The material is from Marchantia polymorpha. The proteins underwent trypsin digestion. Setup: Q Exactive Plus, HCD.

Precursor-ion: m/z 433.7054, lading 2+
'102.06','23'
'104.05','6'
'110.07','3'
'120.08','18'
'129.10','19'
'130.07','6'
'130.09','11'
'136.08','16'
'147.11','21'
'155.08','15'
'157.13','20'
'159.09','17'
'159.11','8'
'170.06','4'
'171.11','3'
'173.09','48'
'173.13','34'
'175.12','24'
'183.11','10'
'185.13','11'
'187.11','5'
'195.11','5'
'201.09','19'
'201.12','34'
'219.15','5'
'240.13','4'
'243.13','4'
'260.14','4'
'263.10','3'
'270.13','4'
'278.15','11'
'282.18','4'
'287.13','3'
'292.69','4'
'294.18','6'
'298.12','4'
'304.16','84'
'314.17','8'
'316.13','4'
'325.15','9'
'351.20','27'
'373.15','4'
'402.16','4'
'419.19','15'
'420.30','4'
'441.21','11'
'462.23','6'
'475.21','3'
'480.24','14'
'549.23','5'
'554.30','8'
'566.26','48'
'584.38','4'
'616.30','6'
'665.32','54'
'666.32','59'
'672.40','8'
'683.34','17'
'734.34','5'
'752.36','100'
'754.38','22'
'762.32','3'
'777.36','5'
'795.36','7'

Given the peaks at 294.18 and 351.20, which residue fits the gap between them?
Between the peaks lies a gap of 57.02, matching glycine (G), for which the residue mass is 57.02.

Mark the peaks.
imm(E) at 102.06, imm(F) at 120.08, y1-H2O at 129.10, y1-NH3 at 130.09, y1 at 147.11, imm(W) at 159.09, a2 at 173.09, b2 at 201.09, y2 at 294.18, y5-NH3^2 at 325.15, y3 at 351.20, internal WEG at 373.15, y4-H2O at 462.23, y4 at 480.24, y5 at 666.32, y6-H2O at 777.36, y6 at 795.36

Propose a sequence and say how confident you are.
AEWEGFK
Estimated confidence: very strong
Looks chimeric with: LAELYMK (2+, m/z 434.24): b2 at 185.13, y2 at 278.15, b3 at 314.17, y3 at 441.21, y4 at 554.30, y5 at 683.34, y6 at 754.38